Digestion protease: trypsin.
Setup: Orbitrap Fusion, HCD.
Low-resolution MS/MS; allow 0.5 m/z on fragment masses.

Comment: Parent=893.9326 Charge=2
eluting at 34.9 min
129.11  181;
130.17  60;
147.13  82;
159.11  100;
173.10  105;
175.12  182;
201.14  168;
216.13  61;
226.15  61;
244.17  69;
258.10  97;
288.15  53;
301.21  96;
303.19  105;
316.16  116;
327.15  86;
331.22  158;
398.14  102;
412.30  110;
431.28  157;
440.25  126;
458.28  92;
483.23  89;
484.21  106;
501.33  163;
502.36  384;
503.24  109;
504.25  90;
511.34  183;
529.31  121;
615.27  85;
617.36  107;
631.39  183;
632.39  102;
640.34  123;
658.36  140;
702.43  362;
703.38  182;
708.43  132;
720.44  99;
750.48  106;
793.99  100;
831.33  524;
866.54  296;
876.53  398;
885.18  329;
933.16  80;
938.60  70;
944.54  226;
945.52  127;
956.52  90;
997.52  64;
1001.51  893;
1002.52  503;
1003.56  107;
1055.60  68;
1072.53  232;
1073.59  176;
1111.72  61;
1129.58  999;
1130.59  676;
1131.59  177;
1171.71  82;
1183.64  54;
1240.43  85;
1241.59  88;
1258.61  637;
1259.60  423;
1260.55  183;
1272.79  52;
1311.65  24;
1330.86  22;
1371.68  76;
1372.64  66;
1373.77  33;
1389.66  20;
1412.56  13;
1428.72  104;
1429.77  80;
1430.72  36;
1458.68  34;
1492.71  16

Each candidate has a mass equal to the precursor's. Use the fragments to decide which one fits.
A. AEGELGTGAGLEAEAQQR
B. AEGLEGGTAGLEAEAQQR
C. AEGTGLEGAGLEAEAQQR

Result: C, AEGTGLEGAGLEAEAQQR.

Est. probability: 0.99
Matched peaks: a2 (173.10); y1 (175.12); b2 (201.14); b3 (258.10); y2 (303.19); a4 (331.22); b5-H2O (398.14); y3 (431.28); y4-H2O (484.21); a6 or y9(2+) (501.33); y4 (502.36); y4 isotope (503.24); b6-H2O (511.34); b6 (529.31); y5 (631.39); b7-H2O (640.34); b7 (658.36); y6 (702.43); y6 isotope (703.38); y16(2+) (793.99); y7 (831.33); prec-H2O(2+) (885.18); b11-H2O (938.60); y8 (944.54); y8 isotope (945.52); b11 (956.52); y9 (1001.51); y9 isotope (1002.52); y10-NH3 (1055.60); y10 (1072.53); y10 isotope (1073.59); y11 (1129.58); y11 isotope (1130.59); y12-NH3 (1241.59); y12 (1258.61); y12 isotope (1259.60); y13 (1371.68); y13 isotope (1372.64); y14 (1428.72); y14 isotope (1429.77)